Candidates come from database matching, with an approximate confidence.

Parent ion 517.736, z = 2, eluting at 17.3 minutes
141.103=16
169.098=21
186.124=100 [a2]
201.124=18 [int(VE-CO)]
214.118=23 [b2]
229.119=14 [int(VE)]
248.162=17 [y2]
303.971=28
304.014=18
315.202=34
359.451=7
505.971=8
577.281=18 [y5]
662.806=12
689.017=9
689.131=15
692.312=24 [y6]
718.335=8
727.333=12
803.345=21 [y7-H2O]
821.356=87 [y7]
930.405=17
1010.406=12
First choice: NVEDEAETK
ID confidence: confident
Chemical formula: C41H67N11O20
Calculated mass: 1033.4564 Da
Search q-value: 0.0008
From protein: Paralemmin 1b isoform X1 (palm1b, A0AC58GIN9)
Taxon: Danio rerio

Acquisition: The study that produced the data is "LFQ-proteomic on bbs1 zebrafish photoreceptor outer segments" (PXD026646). Sample: Danio rerio. Proteolytic enzyme: trypsin. MS/MS on Q Exactive HF, fragmentation by HCD.